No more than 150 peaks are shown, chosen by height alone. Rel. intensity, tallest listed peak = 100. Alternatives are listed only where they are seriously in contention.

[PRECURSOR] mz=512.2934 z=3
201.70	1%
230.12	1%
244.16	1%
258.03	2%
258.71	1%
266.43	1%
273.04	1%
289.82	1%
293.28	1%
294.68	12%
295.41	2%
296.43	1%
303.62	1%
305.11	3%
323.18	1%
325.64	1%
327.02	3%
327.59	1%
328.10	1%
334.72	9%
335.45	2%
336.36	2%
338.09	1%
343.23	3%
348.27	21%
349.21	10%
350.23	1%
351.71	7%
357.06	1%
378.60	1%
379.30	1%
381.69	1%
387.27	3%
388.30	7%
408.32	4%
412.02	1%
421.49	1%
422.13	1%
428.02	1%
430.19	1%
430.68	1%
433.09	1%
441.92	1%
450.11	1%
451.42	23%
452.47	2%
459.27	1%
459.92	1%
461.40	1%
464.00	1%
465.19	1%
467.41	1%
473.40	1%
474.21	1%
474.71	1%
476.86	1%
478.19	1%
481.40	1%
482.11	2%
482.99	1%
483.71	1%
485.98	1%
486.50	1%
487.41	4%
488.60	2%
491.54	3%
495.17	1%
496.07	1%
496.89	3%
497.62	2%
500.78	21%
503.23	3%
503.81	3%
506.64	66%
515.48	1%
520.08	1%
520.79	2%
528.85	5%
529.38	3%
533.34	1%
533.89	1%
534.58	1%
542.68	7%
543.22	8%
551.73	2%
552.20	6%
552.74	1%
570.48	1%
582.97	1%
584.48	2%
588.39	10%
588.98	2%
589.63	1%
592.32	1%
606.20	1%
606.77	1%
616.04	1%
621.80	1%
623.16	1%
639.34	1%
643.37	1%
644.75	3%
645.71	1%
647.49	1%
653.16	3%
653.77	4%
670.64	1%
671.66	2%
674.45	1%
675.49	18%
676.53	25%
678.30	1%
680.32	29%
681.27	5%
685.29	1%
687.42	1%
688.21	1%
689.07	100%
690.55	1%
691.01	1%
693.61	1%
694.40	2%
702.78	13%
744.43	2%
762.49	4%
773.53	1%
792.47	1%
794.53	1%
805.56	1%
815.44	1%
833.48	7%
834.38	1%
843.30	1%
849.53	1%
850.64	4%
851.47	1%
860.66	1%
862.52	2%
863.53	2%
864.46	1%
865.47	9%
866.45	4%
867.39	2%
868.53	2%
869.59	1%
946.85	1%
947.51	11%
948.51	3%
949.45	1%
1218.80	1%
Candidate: (tmtpro)-PIC(cam)SANHK(tmtpro)
Posterior probability: 95%
Modified residues: a TMTpro tag on the N-terminus, carbamidomethylation on C3 and a TMTpro tag on K8 | Elemental formula: C54[13C]14H113N15[15N]4O18S | Theoretical neutral mass: 1533.8583 Da | Matched intensity: 29% | Bonds covered: 5 of 7 | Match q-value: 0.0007 | Precursor neutral mass: 1533.858 Da | Residues whose order the peaks leave open: P1-C3
Peak labels:
- y1, 451.42
- y2, 588.39
- y2++, 294.68
- y4++, 387.27
- b3, 675.49
- b4, 762.49
- b5, 833.48
- b6, 947.51
- b7++, 543.22
- b4-H2O, 744.43
- b5-H2O++, 408.32
- a2, 487.41
- precursor-H2O+++, 506.64
- y1 isotope, 452.47
- b5 isotope, 834.38
- b6 isotope, 948.51

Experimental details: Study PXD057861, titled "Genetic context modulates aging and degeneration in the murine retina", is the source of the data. Organism: Mus musculus. Recorded for this sample: material: retina; mixed conditions: nine mouse strains at 4, 12 and 18 months, both sexes, plus pooled carrier channel. Peptides were produced with trypsin as the protease. Fragmentation by CID; spectra measured on Orbitrap Eclipse. Fragment tolerance: 0.5 m/z.